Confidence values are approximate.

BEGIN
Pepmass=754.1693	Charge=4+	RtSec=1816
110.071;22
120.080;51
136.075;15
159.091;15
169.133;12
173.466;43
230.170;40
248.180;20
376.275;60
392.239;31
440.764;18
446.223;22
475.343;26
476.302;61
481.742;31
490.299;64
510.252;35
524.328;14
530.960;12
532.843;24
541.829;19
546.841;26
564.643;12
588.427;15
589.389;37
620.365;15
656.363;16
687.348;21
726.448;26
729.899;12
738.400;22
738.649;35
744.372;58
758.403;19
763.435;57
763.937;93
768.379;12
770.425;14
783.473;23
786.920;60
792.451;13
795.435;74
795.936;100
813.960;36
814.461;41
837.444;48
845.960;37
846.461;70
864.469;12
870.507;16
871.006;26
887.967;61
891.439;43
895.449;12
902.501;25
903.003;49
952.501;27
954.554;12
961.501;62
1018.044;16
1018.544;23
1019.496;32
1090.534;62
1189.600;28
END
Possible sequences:
1. (+229.16)-VFLHGPVIFTTGGFGGDTH(+57.02)GLLQK(+229.16) - 0.65
Peak identities: 376.28 [y1], 541.83 [y7++], 656.36 [y10++], 729.90 [y11++], 758.40 [y12++], 786.92 [y13++], 837.44 [y14++], 887.97 [y15++], 961.50 [y16++], 1018.04 [y17++], 476.30 [b2], 589.39 [b3], 726.45 [b4], 783.47 [b5], 392.24 [b5++], 440.76 [b6++], 490.30 [b7++], 546.84 [b8++], 952.50 [y16-H2O++], 110.07 [immonium H], 120.08 [immonium F], 230.17 [whole tag], 1018.54 [y17++ iso1]

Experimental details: Organism of origin: Thermochaetoides thermophila. Experimental condition: strain: CGMCC 3.17990; material: mycelium; medium: CCM medium; time: 3 days growth; temperature: 30, 50 and 55 °C mixed in one TMT set; fraction: 12. Protease: trypsin. Data were collected with HCD fragmentation on Q Exactive Plus.